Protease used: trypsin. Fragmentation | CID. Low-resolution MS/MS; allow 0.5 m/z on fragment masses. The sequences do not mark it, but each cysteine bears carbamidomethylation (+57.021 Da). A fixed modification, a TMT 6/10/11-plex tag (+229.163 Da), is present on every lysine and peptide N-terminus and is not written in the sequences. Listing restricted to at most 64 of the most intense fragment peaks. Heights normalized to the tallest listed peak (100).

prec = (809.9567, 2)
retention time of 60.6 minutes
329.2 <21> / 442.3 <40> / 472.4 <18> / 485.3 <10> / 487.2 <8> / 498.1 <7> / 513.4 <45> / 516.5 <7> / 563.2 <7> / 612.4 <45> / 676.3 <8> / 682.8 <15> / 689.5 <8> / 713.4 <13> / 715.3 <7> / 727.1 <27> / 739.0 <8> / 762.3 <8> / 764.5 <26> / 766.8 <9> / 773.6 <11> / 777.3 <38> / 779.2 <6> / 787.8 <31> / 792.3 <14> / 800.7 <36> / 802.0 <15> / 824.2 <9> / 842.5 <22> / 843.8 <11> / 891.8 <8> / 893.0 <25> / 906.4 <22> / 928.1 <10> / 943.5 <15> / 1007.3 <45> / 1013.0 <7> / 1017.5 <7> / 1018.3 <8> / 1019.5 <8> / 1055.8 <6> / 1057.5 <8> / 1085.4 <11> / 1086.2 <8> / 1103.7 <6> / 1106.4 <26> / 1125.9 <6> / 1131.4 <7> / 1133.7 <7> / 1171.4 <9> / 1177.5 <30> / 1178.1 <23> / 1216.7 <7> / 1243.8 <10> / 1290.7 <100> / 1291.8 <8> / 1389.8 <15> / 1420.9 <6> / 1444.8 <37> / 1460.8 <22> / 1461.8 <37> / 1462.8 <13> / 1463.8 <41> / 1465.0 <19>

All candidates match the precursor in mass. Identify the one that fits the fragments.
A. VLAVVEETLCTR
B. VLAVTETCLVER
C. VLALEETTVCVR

B, VLAVTETCLVER. Match counts for b and y ions: 10 for A, 18 for B and 8 for C.

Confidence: 99%
Fragment ions: b1+ (329.2); b2+ (442.3); a3+ (485.3); b3+ (513.4); y4+ (516.5); b4+ (612.4); y5+ (676.3); b5+ (713.4); y6+ (777.3); prec-H2O++ (800.7); b6+ (842.5); y7+ (906.4); b7+ (943.5); y8+ (1007.3); b8+ (1103.7); y9+ (1106.4); y10+ (1177.5); b9+ (1216.7); y11+ (1290.7); y11+ isotope (1291.8); b11+ (1444.8)